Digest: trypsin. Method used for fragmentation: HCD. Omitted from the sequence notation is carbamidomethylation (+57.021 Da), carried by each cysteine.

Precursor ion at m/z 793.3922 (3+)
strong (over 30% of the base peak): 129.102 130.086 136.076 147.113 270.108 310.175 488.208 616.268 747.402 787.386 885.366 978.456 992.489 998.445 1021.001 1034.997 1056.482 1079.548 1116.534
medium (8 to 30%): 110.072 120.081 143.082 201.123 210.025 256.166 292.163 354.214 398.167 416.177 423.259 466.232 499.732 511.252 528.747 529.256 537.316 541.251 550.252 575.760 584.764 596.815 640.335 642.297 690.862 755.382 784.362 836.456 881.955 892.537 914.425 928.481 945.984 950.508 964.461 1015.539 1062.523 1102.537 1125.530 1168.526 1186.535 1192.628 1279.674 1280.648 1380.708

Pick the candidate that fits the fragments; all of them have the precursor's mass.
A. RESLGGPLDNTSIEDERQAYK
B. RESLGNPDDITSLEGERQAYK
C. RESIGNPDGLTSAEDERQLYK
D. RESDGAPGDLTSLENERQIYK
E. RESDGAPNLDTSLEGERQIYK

Final answer: D, RESDGAPGDLTSLENERQIYK. The number of matched b and y ions is 4 for A, 5 for B, 10 for C, 27 for D and 13 for E.

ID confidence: 99%
Identified fragments: 147.11 = y1, 310.18 = y2, 423.26 = y3, 354.21 = y5 2+, 836.46 = y6, 950.51 = y7, 1079.55 = y8, 1192.63 = y9, 596.82 = y9 2+, 1279.67 = y10, 640.34 = y10 2+, 1380.71 = y11, 690.86 = y11 2+, 747.40 = y12 2+, 881.96 = y15 2+, 945.98 = y17 2+, 488.21 = b4, 616.27 = b6, 885.37 = b9, 998.45 = b10, 499.73 = b10 2+, 550.25 = b11 2+, 1186.54 = b12, 914.43 = b17 2+, 978.46 = b18 2+, 1035.00 = b19 2+, 1116.53 = b20 2+, 129.10 = y1-H2O, 130.09 = y1-NH3, 292.16 = y2-H2O, 1062.52 = y8-NH3, 1102.54 = y20-H2O 2+, 541.25 = b11-H2O 2+, 1168.53 = b12-H2O, 584.76 = b12-H2O 2+, 787.39 = precursor-H2O 3+, 201.12 = int(SL), 270.11 = int(PGD), 136.08 = immonium Y